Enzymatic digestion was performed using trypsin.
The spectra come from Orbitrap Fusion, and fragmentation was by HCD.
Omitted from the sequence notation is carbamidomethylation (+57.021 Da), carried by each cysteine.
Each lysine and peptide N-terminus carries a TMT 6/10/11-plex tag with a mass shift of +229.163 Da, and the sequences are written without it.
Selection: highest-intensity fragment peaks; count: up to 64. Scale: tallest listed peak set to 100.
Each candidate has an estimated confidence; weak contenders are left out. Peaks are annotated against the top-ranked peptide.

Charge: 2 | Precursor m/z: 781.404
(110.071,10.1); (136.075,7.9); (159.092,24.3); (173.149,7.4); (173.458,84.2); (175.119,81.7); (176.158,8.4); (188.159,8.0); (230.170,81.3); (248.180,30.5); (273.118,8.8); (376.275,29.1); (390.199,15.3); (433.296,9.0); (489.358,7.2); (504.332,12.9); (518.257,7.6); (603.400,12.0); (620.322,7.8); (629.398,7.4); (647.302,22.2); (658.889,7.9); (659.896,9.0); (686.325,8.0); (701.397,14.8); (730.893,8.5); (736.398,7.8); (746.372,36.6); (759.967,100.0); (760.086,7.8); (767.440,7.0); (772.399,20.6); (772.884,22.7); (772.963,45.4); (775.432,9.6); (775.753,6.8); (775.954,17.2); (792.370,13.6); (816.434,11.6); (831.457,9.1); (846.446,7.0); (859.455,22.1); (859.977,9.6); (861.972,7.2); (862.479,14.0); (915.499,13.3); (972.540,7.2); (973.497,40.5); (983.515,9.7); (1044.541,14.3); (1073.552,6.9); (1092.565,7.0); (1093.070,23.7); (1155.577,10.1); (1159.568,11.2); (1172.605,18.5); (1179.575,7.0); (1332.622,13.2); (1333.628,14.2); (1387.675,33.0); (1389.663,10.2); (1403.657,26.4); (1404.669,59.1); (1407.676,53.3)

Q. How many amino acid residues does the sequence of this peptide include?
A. It has 10 residues.

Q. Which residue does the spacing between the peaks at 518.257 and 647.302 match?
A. Peak-to-peak difference 129.045; matches glutamate (E), residue mass 129.043.

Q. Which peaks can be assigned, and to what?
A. 175.12 -> y1 +R, 816.43 -> y6, 915.50 -> y7 +V, 1044.54 -> y8 +E, 1172.61 -> y9 +Q, 390.20 -> b1 +C, 518.26 -> b2 +Q, 647.30 -> b3 +E, 746.37 -> b4 +V, 859.46 -> b5 +I, 973.50 -> b6 +N, 1159.57 -> b7 +W, 1387.68 -> b9 +LD, 273.12 -> y2-NH3, 686.33 -> y5-NH3, 1155.58 -> y9-NH3, 831.46 -> a5, 772.40 -> precursor-H2O(2+), 772.88 -> precursor-NH3(2+), 159.09 -> W immonium, 230.17 -> cleaved tag

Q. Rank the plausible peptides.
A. CQEVINWLDR
Confidence: confident

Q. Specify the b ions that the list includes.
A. b1, b2, b3, b4, b5, b6, b7 and b9.